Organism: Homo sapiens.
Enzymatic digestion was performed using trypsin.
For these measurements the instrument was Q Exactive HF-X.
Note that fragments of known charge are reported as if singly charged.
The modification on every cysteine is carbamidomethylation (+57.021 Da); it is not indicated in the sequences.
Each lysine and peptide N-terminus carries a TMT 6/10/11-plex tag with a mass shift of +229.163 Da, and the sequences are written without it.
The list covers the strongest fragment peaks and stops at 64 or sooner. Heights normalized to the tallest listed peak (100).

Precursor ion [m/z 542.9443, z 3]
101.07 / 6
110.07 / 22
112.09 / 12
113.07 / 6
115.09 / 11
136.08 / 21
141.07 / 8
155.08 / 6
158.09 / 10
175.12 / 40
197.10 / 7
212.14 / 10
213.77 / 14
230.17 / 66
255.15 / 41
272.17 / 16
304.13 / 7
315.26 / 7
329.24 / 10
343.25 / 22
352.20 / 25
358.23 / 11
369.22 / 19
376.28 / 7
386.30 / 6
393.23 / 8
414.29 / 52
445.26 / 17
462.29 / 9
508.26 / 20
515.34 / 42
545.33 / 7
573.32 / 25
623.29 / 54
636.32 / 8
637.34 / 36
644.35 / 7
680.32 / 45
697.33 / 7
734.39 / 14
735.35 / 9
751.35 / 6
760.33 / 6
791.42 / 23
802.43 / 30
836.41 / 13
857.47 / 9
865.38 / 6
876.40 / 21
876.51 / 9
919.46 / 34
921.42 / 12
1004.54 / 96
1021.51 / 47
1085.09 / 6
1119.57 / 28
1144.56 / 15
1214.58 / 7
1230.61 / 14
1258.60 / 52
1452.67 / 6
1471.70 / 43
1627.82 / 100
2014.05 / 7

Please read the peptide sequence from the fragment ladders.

The precursor, m/z 542.9443 with charge state 3+, has neutral mass 1625.811 Da.

Beginning at water plus a proton (19.018), read the y ions from the C-terminus:
y1 175.12: +156.10 = R
y2 272.17: +97.05 = P
y3 369.22: +97.05 = P
y ion 637.34: +268.12 = a gap (residues unknown)
y ion 734.39: +97.05 = P
y ion 791.42: +57.03 = G
y ion 1004.54: +213.12 = perhaps G + R, or N + V (order unknown)
y ion 1119.57: +115.03 = D
Going from the last y ion to the whole peptide (MH+): 507.25 = perhaps D + Y, or M + M(+15.99), after taking off the terminal +229.16 (order unknown)

The b-ion series, read from the N-terminus, with a start of 1.007 (one proton):
b1 393.23: +392.22 = Y with the terminal +229.16
b2 508.26: +115.03 = D
b3 623.29: +115.03 = D
b5 836.41: +213.12 = perhaps G + R, or N + V (order unknown)
b ion 1144.56: +308.15 = a gap (residues unknown)
b ion 1258.60: +114.04 = N
Delta mass, final b ion to full peptide (MH+ minus water): 350.21 = a gap (residues unknown)

Across the two ladders, b 1144.56 to the complement of y 637.34: 154.07 = perhaps G + P (order unknown)

Result: YDD(213.12 Da)GP(154.07 Da)NPPR, incomplete where a mass is shown.

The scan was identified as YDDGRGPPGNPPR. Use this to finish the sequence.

213.12: GR, 213.123 by calculation
154.07: PG, 154.074 by calculation
Whole peptide: calculated 1625.811 Da, measured 1625.811.

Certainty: secure
Annotation: 1004.54 y10 | 230.17 intact tag | 623.29 b3 | 1258.60 b10 | 255.15 y2-NH3 | 175.12 y1 | 637.34 y6 | 1119.57 y11 | 352.20 y3-NH3 | 791.42 y8 | 876.40 b6-NH3 | 136.08 immonium Y | 508.26 b2 | 369.22 y3 | 272.17 y2 | 1144.56 b9 | 734.39 y7 | 1230.61 a10 | 836.41 b5 | 112.09 immonium R-NH3 | 158.09 y1-NH3 | 393.23 b1 | 155.08 internal-GP